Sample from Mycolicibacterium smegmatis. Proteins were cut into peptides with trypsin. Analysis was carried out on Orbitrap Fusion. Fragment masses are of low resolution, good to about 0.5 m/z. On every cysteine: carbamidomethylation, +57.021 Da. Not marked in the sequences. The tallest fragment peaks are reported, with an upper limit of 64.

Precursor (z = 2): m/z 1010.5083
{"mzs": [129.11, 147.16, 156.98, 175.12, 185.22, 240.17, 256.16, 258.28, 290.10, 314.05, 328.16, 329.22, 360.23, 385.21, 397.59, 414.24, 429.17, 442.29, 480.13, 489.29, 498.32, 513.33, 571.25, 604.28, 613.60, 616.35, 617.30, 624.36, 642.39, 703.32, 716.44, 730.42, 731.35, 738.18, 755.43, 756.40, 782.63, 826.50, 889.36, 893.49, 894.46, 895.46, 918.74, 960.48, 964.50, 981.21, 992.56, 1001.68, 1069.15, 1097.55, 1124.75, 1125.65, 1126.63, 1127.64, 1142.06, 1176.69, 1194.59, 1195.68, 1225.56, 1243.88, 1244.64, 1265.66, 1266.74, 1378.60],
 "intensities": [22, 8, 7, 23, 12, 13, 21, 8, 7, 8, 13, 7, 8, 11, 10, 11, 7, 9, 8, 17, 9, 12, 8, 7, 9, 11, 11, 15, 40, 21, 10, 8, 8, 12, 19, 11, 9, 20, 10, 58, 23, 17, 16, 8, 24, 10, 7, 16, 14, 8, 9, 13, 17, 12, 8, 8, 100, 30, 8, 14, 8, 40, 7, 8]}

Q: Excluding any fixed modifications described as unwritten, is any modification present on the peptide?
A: No, none.

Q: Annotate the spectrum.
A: y1 at 175.12; y3 at 360.23; y4 at 489.29; y5 at 604.28; y6 at 703.32; y8 at 889.36; y9 at 960.48; y10 at 1097.55; y11 at 1194.59; y12 at 1265.66; y13 at 1378.60; y17²⁺ at 918.74; b2 at 185.22; b3 at 256.16; b4 at 385.21; b5 at 513.33; b6 at 642.39; b7 at 755.43; b8 at 826.50; y11-H2O at 1176.69; b6-H2O at 624.36; precursor-H2O²⁺ at 1001.68; b7 M+1 at 756.40; y11 M+1 at 1195.68; y12 M+1 at 1266.74

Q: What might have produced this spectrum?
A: {"ALAEKEIAPHAADVDENAR": "near certain"}

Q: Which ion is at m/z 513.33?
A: That peak, m/z 513.33, is b5: the first 5 residues (ALAEK), charge 1+.

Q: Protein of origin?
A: Probable acyl-CoA dehydrogenase fadE25 (MSMEG_1821, A0QTF4), residues 28 to 46.